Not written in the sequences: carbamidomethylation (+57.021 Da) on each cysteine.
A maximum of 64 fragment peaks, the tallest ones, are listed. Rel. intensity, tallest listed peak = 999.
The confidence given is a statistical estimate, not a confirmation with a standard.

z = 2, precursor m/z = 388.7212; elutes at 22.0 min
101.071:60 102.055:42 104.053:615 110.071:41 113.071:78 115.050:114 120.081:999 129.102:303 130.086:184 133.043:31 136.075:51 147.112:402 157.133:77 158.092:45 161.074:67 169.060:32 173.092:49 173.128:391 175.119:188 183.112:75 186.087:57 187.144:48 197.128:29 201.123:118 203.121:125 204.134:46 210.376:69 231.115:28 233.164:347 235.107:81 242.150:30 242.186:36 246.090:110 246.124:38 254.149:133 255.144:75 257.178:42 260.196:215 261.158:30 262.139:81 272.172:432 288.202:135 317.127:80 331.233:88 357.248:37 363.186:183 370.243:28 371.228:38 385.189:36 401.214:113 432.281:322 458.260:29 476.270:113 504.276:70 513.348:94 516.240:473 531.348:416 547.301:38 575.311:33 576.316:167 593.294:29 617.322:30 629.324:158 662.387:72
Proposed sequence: GGMVTAIK
Match probability: 99%
Next best: none close
Modified residues: none
Formula: C33H61N9O10S
Bonds covered: 6 of 7
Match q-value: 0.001
Protein: Uncharacterized protein LOC116303202 (LOC116303202, A0A6P8INZ5)
Measured neutral mass: 775.428 Da
Residues whose order the peaks leave open: none
Annotated peaks: imm(M) 104.053, b2 115.050, y1-H2O 129.102, y1-NH3 130.086, y1 147.112, y2-H2O 242.186, b3 246.090, y2 260.196, y3 331.233, y4 432.281, y5 531.348, y6 662.387

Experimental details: The sample was sourced from Actinia fragacea. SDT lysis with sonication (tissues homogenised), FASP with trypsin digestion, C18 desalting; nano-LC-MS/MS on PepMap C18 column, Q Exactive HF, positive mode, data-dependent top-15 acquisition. Digestion was done with trypsin. Tandem mass spectra were obtained on Q Exactive HF.